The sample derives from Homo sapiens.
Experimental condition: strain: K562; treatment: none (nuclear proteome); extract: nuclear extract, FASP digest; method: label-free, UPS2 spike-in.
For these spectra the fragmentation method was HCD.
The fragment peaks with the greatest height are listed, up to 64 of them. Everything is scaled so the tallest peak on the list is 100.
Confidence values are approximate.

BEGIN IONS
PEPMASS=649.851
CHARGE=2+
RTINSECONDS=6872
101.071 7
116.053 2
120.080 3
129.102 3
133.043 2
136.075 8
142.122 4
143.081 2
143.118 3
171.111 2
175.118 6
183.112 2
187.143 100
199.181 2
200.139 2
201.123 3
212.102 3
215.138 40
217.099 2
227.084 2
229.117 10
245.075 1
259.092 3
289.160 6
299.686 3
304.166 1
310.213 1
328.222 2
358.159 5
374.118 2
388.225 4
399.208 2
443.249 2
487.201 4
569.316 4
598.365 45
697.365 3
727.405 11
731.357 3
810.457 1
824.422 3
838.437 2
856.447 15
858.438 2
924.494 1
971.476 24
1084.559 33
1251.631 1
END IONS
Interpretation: TILDEEPIVNR
ID confidence: 99%
Share of listed intensity explained: 82%; Backbone bonds with an ion: 8 of 10; Neutral mass: 1297.687 Da; Stretches of unproven order: T1-I2, P7-I8
Explained peaks: 175.118 [y1], 187.143 [a2], 201.123 [LD-CO internal], 215.138 [b2], 229.117 [LD internal], 245.075 [DE internal], 259.092 [EE internal], 289.160 [y2], 299.686 [y5²⁺], 310.213 [b3-H2O], 328.222 [b3], 358.159 [LDE internal], 374.118 [DEE internal], 388.225 [y3], 443.249 [b4], 487.201 [LDEE internal], 598.365 [y5], 727.405 [y6], 838.437 [y7-H2O], 856.447 [y7], 971.476 [y8], 1084.559 [y9]